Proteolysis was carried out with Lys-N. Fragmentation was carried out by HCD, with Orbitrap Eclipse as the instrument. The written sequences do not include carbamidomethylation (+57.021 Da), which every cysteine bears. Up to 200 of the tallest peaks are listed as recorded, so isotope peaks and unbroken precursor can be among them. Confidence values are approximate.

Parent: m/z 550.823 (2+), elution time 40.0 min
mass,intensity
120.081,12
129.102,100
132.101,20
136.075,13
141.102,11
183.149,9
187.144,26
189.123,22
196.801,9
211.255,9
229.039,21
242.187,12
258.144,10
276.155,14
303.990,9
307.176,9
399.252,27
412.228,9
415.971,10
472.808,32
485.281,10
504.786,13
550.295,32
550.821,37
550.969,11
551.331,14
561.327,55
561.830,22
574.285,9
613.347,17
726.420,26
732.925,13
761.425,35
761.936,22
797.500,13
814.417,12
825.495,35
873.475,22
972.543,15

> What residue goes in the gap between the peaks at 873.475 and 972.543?
Peak-to-peak difference 99.068; matches valine (V), residue mass 99.068.

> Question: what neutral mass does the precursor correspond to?
The value is 1099.631 Da, the product of (m/z − 1.00728) and 2.

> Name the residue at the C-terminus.
Leucine or isoleucine, L/I.

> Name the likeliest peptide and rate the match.
KVNRDIVSGL
Assignment confidence: 0.99

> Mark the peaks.
y1 at 132.101; y2 at 189.123; y3-H2O at 258.144; y3 at 276.155; b5(2+) at 307.176; b9(2+) at 485.281; p(2+) at 550.821; b5 at 613.347; b6 at 726.420; a7 at 797.500; b7 at 825.495; y8 at 873.475; y9 at 972.543

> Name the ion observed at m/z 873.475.
The m/z 873.475 peak is y8, meaning the last 8 residues (NRDIVSGL), charge 1+.

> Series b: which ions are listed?
b5, b6, b7 and b9.

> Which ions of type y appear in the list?
y1, y2, y3, y8 and y9.

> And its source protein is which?
Rho GDP-dissociation inhibitor 2 (ARHGDIB, P52566), residues 114 to 123.